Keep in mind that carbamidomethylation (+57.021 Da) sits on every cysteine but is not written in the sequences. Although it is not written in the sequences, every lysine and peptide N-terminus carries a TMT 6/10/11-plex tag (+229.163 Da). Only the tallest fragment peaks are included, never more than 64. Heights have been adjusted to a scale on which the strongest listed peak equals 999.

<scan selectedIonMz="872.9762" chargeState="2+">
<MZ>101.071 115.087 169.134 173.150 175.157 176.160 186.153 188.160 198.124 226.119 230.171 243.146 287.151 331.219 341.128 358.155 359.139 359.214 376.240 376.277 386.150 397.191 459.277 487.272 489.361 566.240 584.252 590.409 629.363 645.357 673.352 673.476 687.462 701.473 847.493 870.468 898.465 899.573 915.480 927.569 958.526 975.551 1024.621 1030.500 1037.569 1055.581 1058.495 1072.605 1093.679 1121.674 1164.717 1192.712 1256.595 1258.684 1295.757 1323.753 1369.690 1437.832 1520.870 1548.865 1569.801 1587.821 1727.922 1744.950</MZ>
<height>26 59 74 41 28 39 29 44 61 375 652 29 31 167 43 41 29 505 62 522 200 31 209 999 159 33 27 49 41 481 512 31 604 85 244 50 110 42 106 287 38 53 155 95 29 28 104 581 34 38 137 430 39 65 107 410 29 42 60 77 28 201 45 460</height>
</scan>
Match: EQWPQCPTIK 99%
PTMs: only the fixed ones
Elemental formula: C73[13C]8H127N17[15N]2O21S
Mass error: -0.3 ppm
Explained intensity: 72%
Backbone bonds with an ion: 9 of 9
Protein match: Cathepsin B (CTSB, P07858)
Protein positions: 88-97
Species: Homo sapiens
Residues whose order the peaks leave open: none
Explained peaks: 101.071 imm. Q | 198.124 int(PQ-CO) | 226.119 int(PQ) | 230.171 intact tag | 331.219 a(1) | 341.128 int(CPT-H2O) | 359.139 int(CPT) | 359.214 b(1) | 376.277 y(1) | 386.150 int(PQC) | 459.277 a(2) | 487.272 b(2) | 489.361 y(2) | 584.252 int(PQCPT) | 590.409 y(3) | 645.357 a(3) | 673.352 b(3) | 687.462 y(4) | 847.493 y(5) | 870.468 a(5) | 898.465 b(5) | 958.526 y(6)-NH3 | 975.551 y(6) | 1030.500 a(6) | 1055.581 y(7)-NH3 | 1058.495 b(6) | 1072.605 y(7) | 1256.595 b(8) | 1258.684 y(8) | 1369.690 b(9) | 1744.950 p

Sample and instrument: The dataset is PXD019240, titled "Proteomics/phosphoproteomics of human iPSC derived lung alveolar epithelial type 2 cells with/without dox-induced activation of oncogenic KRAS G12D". This sample is of Homo sapiens origin. Sample conditions: strain: iPSC line with NKX2-1 GFP and SFTPC tdTomato reporters; material: iPSC-derived alveolar epithelial type 2 cells; genotype: doxycycline-inducible KRAS G12D in AAVS1; extract: whole proteome; tmt mix: doxycycline vs vehicle. The digestion used trypsin. For these measurements the instrument was Q Exactive HF-X. Fragment m/z values are singly charged equivalents where a charge could be assigned, and as recorded otherwise.